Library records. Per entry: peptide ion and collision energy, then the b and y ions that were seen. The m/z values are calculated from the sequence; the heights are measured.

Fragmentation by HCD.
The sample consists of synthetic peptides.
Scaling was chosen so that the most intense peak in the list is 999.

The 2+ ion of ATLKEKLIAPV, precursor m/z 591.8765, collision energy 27
118.086 4 y1
173.092 36 b2
215.139 999 y2
286.176 184 y3
392.750 2 b7^2
399.260 5 y4
414.271 21 b4
449.292 38 y8^2
484.811 24 b9^2
505.834 39 y9^2
512.344 3 y5
533.337 49 b10^2
543.314 29 b5
556.358 24 y10^2
640.439 18 y6
671.409 33 b6
769.482 45 y7
784.493 62 b7
897.577 201 y8
968.614 502 b9
1010.661 15 y9

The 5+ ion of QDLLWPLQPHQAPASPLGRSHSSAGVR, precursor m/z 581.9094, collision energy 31
175.119 89 y1
244.093 329 b2
288.659 20 y6^2
331.209 37 y3
357.177 456 b3
376.207 9 y11^3
402.246 84 y4
408.558 549 y12^3
437.569 129 y13^3
470.261 143 b4
478.755 36 y9^2
489.278 73 y5
493.599 266 y15^3
507.265 247 y10^2
517.278 30 y16^3
563.807 619 y11^2
576.310 80 y6
605.650 142 y18^3
612.334 999 y12^2
638.001 336 y19^3
655.850 306 y13^2
656.340 247 b5
680.688 65 y20^3
691.368 144 y14^2
713.369 16 y7
714.375 27 b12^2
718.382 82 y21^3
739.895 785 y15^2
750.733 523 y22^3
753.393 20 b6
775.413 249 y16^2
777.410 20 b21^3
800.401 22 y8
812.760 54 y23^3
839.443 131 y17^2
850.454 16 y24^3
907.972 24 y18^2
956.498 190 y19^2
956.502 190 y9
1126.608 14 y11

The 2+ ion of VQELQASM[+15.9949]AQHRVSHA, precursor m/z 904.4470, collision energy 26
227.114 339 y2
228.134 260 b2
314.146 324 y3
357.177 410 b3
413.214 112 y4
470.261 120 b4
569.315 411 y5
598.320 151 b5
669.357 128 b6
669.820 196 y12^2
706.374 420 y6
726.362 501 y13^2
756.389 112 b7
790.884 509 y14^2
791.394 548 b14^2
834.433 114 y7
854.913 287 y15^2
859.923 999 b15^2
905.470 216 y8
1052.505 191 y9
1102.520 178 b10
1139.537 439 y10
1210.575 526 y11
1239.579 170 b11
1338.633 183 y12
1395.680 175 b12
1494.748 215 b13
1581.780 299 b14

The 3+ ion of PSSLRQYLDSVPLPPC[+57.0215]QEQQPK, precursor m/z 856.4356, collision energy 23
147.113 27 y1
244.166 57 y2
473.261 27 b8^2
530.775 55 b9^2
556.264 999 y9^2
574.291 203 b10^2
623.825 128 b11^2
661.332 375 y11^2
672.351 119 b12^2
728.893 87 b13^2
1014.467 80 y8
1060.542 28 b9
1111.520 449 y9
1147.574 35 b10
1224.604 46 y10
1246.643 351 b11
1321.657 265 y11
1456.779 192 b13

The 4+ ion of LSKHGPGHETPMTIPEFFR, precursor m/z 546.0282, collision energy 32
175.119 118 y1
201.123 77 b2
348.179 586 y5^2
458.559 16 b13^3
469.256 232 y3
472.241 17 b9^2
496.254 16 b14^3
522.765 128 b10^2
571.291 46 b11^2
598.298 220 y4
620.352 25 b6
636.811 147 b12^2
687.335 296 b13^2
695.351 999 y5
743.877 58 b14^2
943.474 21 b9
1044.522 66 b10

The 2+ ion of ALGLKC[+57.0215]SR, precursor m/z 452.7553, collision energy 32
175.119 68 y1
185.128 195 b2
242.150 243 b3
262.151 46 y2
275.642 129 y4^2
322.183 3 b6^2
332.184 91 y5^2
355.234 9 b4
360.695 580 y6^2
417.237 410 y7^2
422.182 304 y3
550.277 509 y4
643.360 7 b6
663.361 115 y5
720.382 999 y6
730.392 9 b7
833.466 39 y7

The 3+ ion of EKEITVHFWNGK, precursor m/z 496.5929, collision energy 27
147.113 122 y1
204.134 89 y2
258.145 45 b2
318.177 96 y3
326.166 86 y5^2
387.187 77 b3
394.696 641 y6^2
419.227 49 b7^2
444.230 108 y7^2
494.754 547 y8^2
500.271 32 b4
504.257 260 y4
551.296 387 y9^2
615.817 999 y10^2
651.325 676 y5
671.333 87 b11^2
679.864 62 y11^2
700.388 35 b6
788.384 331 y6
887.452 62 y7
988.500 104 y8

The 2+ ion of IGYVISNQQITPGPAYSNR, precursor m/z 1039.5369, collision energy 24
175.119 70 y1
289.162 45 y2
334.176 128 b3
376.194 115 y3
433.245 210 b4
539.257 70 y4
546.329 70 b5
610.294 38 y5
633.361 18 b6
707.347 64 y6
747.404 25 b7
764.369 41 y7
861.421 999 y8
875.462 55 b8
962.469 618 y9
1003.521 111 b9
1075.553 147 y10
1116.605 138 b10
1203.612 111 y11
1217.652 138 b11
1331.670 66 y12
1445.713 64 y13
1532.745 187 y14
1645.829 60 y15

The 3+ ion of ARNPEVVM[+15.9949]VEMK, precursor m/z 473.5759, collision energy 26
147.113 216 y1
228.146 36 b2
278.153 154 y2
284.646 230 b5^2
327.153 33 y5^2
334.180 131 b6^2
342.188 534 b3
376.688 248 y6^2
383.714 43 b7^2
407.196 92 y3
426.222 53 y7^2
439.241 36 b4
457.232 54 b8^2
506.264 285 y4
539.270 57 y9^2
568.284 999 b5
571.287 14 b10^2
653.300 686 y5
667.352 705 b6
674.342 54 y11^2
752.368 602 y6
766.421 95 b7
851.437 307 y7
913.456 30 b8

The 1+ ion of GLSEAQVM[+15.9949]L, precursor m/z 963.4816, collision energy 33
258.145 353 b3
279.137 999 y2
378.206 485 y3
458.225 618 b5
586.283 335 b6

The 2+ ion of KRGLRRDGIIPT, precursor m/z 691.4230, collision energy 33
120.066 238 y1
217.118 753 y2
285.203 145 b2
384.259 505 b6^2
441.773 999 b7^2
455.309 137 b4
526.825 195 b9^2
583.367 715 b10^2
611.410 176 b5
627.375 142 y11^2
631.894 335 b11^2
1097.643 237 y10

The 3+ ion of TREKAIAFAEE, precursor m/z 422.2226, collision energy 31
148.060 999 y1
258.150 24 b4^2
258.156 24 b2
277.103 13 y2
293.669 12 b5^2
350.211 36 b6^2
385.730 115 b7^2
387.199 20 b3
459.264 131 b8^2
494.782 60 b9^2
515.294 41 b4
559.304 40 b10^2
586.331 109 b5
699.415 82 b6
770.452 144 b7
917.520 20 b8
988.557 20 b9

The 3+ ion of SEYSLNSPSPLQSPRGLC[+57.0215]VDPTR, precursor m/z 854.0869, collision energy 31
175.119 116 y1
217.082 229 b2
373.219 771 y3
380.145 108 b3
467.177 78 b4
585.806 37 y10^2
629.322 71 y11^2
693.351 39 y12^2
798.420 161 y14^2
841.936 59 y15^2
890.462 999 y16^2
933.978 518 y17^2
991.000 767 y18^2
1047.542 177 y19^2
1091.058 244 y20^2

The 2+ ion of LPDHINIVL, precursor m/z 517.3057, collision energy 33
132.102 202 y1
211.144 8 b2
231.170 151 y2
345.682 344 b6^2
402.224 52 b7^2
451.758 7 b8^2
463.230 137 b4
576.314 110 b5
690.357 999 b6
803.441 909 b7
902.509 105 b8
920.520 14 y8